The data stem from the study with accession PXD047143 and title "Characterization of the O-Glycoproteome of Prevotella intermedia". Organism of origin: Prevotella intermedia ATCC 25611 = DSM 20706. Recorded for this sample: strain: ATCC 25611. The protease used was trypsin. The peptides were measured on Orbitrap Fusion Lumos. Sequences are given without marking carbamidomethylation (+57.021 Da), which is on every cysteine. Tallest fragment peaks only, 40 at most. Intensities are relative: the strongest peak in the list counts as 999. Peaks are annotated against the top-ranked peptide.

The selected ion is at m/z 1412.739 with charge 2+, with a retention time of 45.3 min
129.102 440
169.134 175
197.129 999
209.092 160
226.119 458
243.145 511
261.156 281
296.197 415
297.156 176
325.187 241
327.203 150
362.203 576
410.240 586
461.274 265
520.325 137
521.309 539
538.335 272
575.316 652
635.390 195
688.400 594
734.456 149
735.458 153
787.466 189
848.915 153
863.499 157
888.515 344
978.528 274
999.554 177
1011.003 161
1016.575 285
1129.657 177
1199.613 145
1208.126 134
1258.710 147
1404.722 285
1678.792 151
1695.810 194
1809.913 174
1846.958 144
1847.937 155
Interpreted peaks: 261.156 y2 +NK, 362.203 y3 +T, 461.274 y4 +V, 575.316 y5 +N, 688.400 y6 +L, 787.466 y7 +V, 888.515 y8 +T, 1016.575 y9 +Q, 1129.657 y10 +I, 1258.710 y11 +E, 1846.958 y17, 1208.126 y22++, 197.129 b2 +(+26.02)-IG, 296.197 b3 +V, 410.240 b4 +N, 538.335 b5 +K, 635.390 b6 +P, 734.456 b7 +V, 863.499 b8 +E, 978.528 b9 +D, 1695.810 b16, 129.102 y1-H2O, 243.145 y2-H2O, 999.554 y9-NH3, 1199.613 y22-NH3++, 520.325 b5-H2O, 521.309 b5-NH3, 1678.792 b16-NH3, 1011.003 b19-NH3++, 169.134 a2, 327.203 int VLN
Shortlist: {"(+26.02)-IGVNKPVEDSTNANTEIQTVLNVTNK": "good"}
Mods: an acetaldehyde adduct on the N-terminus | Monoisotopic mass: 2823.4614 Da | Bonds covered: 18 of 25 | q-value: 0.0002 | Order not shown by the fragments: I1-G2, S10-T15, N25-K26